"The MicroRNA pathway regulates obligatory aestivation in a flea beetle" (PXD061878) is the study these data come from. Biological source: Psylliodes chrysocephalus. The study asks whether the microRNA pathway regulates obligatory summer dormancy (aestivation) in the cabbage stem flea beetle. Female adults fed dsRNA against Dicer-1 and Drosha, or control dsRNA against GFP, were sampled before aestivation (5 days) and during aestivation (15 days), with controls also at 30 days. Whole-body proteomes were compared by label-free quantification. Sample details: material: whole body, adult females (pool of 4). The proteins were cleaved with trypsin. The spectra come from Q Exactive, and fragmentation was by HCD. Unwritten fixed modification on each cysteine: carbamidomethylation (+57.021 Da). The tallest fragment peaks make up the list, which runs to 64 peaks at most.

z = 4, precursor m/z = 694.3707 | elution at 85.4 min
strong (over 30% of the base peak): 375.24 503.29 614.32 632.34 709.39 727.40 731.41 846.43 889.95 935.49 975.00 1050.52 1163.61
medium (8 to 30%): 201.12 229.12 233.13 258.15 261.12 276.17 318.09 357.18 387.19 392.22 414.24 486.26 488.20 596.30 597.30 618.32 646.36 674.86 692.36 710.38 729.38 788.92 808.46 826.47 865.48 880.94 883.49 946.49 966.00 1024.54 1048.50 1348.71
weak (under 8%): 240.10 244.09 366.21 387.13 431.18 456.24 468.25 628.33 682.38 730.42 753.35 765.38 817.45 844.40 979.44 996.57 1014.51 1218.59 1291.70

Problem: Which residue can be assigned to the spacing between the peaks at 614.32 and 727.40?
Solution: Peak-to-peak difference 113.08; matches leucine or isoleucine (L/I), residue mass 113.08.

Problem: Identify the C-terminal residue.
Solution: Arginine (R)

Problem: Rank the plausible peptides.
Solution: VGTLDQLVGLSDDLGKLDGFVEQVTR
Posterior probability: 0.99

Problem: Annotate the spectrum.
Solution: 201.12: internal LS; 229.12: internal LD; 244.09: internal DQ; 258.15: b3; 276.17: y2; 318.09: internal SDD; 357.18: internal LDQ; 366.21: y6 2+; 375.24: y3; 387.19: internal GTLD; 414.24: internal DLGK; 431.18: internal LSDD; 456.24: internal DQLV; 503.29: y4; 596.30: b6-H2O; 614.32: b6; 632.34: y5; 646.36: y11 2+; 674.86: y12 2+; 709.39: b7-H2O; 727.40: b7; 731.41: y6; 788.92: y14 2+; 808.46: b8-H2O; 826.47: b8; 846.43: y15 2+; 865.48: b9-H2O; 880.94: y16-H2O 2+; 883.49: b9; 889.95: y16 2+; 935.49: y8; 946.49: y17 2+; 966.00: y18-H2O 2+; 975.00: y18 2+; 996.57: b10; 1024.54: y19 2+; 1050.52: y9; 1163.61: y10; 1291.70: y11; 1348.71: y12

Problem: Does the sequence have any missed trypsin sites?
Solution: 1, after K16.